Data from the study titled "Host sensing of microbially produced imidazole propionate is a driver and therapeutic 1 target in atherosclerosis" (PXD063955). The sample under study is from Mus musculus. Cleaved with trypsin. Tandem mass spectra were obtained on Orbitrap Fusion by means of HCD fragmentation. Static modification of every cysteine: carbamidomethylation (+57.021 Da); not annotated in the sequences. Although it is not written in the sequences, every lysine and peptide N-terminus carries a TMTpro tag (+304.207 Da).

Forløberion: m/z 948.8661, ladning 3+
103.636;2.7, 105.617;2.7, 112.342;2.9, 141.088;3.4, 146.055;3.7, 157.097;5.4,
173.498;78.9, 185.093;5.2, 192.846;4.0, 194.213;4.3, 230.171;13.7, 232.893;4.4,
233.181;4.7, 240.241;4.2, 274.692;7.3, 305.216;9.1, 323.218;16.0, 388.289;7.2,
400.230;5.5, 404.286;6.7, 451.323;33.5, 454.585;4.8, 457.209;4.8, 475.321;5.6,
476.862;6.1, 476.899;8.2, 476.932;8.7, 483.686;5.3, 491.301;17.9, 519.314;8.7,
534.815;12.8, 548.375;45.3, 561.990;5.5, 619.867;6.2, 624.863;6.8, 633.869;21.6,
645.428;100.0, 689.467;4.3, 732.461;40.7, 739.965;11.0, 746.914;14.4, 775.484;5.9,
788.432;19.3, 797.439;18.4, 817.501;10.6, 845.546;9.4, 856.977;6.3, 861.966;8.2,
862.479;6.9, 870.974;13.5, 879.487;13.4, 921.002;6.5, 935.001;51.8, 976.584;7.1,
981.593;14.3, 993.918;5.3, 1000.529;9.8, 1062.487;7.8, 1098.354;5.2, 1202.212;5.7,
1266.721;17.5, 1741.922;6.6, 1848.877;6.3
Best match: EKDSPTPETFQMLSPPK
Assignment confidence: fairly confident, 90%
Other candidates: nothing close
Mods: only the fixed ones | Chemical formula: C109[13C]21H209N23[15N]6O38S | Monoisotopic mass: 2843.5561 Da | Error: +7.2 ppm | Bond coverage: 12 of 16 | From protein: procollagen-lysine 5-dioxygenase (Plod2, E9Q718)
Peaks accounted for: internal-SP-28 (157.097), internal-SP (185.093), y2^2 (274.692), whole tag (305.216), y3^2 (323.218), y1 (451.323), b3^2 (491.301), b4^2 (534.815), y2 (548.375), b6-18^2 (624.863), b6^2 (633.869), y3 (645.428), y4 (732.461), b8^2 (746.914), b9-18^2 (788.432), b9^2 (797.439), y5 (845.546), b10-18^2 (861.966), b10^2 (870.974), b11^2 (935.001), y6 (976.584), b3 (981.593), b12^2 (1000.529), b6 (1266.721)